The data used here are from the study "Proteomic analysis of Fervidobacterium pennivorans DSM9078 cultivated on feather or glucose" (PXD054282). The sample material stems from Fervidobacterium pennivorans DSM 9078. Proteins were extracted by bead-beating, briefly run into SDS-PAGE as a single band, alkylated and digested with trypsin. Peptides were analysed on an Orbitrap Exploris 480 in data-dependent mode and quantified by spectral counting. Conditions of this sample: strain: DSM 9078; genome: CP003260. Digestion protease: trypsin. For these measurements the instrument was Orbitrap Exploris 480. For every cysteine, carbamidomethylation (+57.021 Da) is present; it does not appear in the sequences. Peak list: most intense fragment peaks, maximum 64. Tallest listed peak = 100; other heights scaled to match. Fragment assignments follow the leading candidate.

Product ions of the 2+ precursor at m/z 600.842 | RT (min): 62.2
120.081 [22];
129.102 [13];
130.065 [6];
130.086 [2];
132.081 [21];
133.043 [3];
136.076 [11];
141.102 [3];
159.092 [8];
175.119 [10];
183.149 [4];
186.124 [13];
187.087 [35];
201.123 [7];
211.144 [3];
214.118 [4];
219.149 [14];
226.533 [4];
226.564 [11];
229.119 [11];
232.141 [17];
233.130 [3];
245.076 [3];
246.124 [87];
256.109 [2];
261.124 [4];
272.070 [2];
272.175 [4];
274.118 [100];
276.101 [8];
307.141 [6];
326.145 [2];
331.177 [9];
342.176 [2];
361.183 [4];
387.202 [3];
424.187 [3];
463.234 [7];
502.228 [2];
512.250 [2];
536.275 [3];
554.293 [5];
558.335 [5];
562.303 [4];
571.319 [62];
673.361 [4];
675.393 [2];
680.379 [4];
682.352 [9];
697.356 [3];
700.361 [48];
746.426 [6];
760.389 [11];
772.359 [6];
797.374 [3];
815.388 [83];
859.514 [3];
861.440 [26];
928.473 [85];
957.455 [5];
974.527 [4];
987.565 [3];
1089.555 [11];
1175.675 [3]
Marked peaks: [(129.102, "y1-H2O"), (130.086, "y1-NH3"), (133.043, "imm. C(cam)"), (186.124, "a2"), (214.118, "b2"), (307.141, "y2"), (342.176, "b3"), (463.234, "y4"), (562.303, "y5"), (675.393, "y6"), (746.426, "y7"), (859.514, "y8"), (987.565, "y9")]
Matches:
- NVQLALVGVCK | high
Modified residues: only the fixed ones
Elemental formula: C52H93N15O15S
Calculated mass: 1199.6696 Da
Protein: Fe2+/Zn2+ uptake regulation protein (Ferpe_0518, H9UAW3)
Measured neutral mass: 1199.669 Da
Likely co-fragmented peptide: SWIDEPIEGR, 2+, precursor 601.30. Ions: y1 175.119, y2 232.141, b2 274.118, y3 361.183, b3 387.202, b4 502.228, y5 571.319, y6 700.361, y7 815.388, y8 928.473